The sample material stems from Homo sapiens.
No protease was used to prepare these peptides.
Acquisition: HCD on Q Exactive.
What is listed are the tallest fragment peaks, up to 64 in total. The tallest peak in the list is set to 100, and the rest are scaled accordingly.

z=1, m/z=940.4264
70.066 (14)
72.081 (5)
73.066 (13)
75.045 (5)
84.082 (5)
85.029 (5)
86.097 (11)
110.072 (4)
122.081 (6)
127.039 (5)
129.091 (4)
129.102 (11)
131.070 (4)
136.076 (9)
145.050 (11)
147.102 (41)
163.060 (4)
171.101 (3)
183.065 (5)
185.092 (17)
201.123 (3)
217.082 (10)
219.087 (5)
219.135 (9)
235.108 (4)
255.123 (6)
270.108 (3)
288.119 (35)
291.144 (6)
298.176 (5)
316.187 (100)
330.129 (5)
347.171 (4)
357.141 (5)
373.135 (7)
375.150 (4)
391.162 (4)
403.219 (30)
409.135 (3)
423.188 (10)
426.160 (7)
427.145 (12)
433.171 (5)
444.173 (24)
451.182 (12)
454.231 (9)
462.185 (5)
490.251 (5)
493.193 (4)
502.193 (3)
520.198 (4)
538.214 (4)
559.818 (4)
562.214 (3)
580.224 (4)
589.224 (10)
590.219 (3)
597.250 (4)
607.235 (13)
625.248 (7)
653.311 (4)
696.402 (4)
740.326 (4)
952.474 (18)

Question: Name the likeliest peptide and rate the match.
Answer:
  SEAYSSPSI (0.99)

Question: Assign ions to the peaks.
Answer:
- y(2) +SI, 219.135
- y(3) +P, 316.187
- y(4) +S, 403.219
- y(5) +S, 490.251
- y(6) +Y, 653.311
- b(2) +SE, 217.082
- b(3) +A, 288.119
- b(4) +Y, 451.182
- b(5) +S, 538.214
- b(6) +S, 625.248
- y(2)-H2O, 201.123
- y(3)-H2O, 298.176
- b(4)-H2O, 433.171
- b(6)-H2O, 607.235
- a(4), 423.188
- a(6), 597.250
- SP internal, 185.092
- AY internal, 235.108
- immonium P, 70.066
- immonium L/I, 86.097
- immonium Y, 136.076

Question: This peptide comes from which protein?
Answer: Dolichyl-diphosphooligosaccharide--protein glycosyltransferase subunit STT3A (STT3A, P46977), residues 480 to 488.

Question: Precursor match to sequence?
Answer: We calculate m/z 940.4258, so the error is +0.6 ppm.